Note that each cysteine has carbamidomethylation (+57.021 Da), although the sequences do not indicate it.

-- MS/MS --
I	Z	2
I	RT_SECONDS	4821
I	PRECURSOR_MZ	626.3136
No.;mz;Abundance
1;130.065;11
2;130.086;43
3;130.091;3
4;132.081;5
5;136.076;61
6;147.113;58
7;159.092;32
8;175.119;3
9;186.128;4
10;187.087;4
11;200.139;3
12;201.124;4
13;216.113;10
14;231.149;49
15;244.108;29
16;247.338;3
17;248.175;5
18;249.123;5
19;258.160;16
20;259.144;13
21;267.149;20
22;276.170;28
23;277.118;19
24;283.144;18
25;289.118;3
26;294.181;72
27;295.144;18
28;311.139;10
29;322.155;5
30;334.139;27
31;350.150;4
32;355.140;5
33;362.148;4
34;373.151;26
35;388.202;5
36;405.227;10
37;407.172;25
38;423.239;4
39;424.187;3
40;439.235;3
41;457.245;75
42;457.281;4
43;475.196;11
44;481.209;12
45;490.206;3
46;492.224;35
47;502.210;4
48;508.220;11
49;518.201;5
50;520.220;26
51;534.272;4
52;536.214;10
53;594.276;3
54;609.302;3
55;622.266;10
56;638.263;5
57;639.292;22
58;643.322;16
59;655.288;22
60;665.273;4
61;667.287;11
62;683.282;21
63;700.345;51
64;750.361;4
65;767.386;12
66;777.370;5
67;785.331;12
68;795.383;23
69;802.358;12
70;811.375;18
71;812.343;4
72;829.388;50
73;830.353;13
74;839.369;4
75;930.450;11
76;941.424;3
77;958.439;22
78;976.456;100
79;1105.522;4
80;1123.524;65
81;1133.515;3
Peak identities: 147.113 = y1, 294.181 = y2, 457.245 = y3, 643.322 = y4, 700.345 = y5, 829.388 = y6, 976.456 = y7, 1123.524 = y8, 276.170 = b2, 423.239 = b3, 609.302 = b5, 795.383 = b6, 958.439 = b7, 1105.522 = b8, 130.086 = y1-NH3, 439.235 = y3-H2O, 811.375 = y6-H2O, 258.160 = b2-H2O, 259.144 = b2-NH3, 405.227 = b3-H2O, 534.272 = b4-H2O, 777.370 = b6-H2O, 941.424 = b7-NH3, 248.175 = a2, 767.386 = a6, 930.450 = a7, 216.113 = int. GW-CO, 244.108 = int. GW, 249.123 = int. FE-CO, 267.149 = int. FF-CO, 277.118 = int. FE, 283.144 = int. YF-CO, 295.144 = int. FF, 311.139 = int. YF, 322.155 = int. WY-CO, 334.139 = int. FEG, 350.150 = int. WY, 355.140 = int. EGW-H2O, 373.151 = int. EGW, 407.172 = int. GWY, 424.187 = int. FFE, 481.209 = int. FFEG, 520.220 = int. FEGW, 536.214 = int. EGWY, 136.076 = imm Y, 159.092 = imm W
Call: KFFEGWYFK
Estimated confidence: high, 99%
Close rivals: none
Modifications: none | Error: +0.2 ppm | Explained intensity: 77% | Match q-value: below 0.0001 | Order not shown by the fragments: none

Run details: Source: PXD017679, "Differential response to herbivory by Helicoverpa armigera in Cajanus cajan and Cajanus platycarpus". Organism: Cajanus cajan. Sample conditions: material: leaf. Digestion: trypsin. Spectrometer: Q Exactive HF.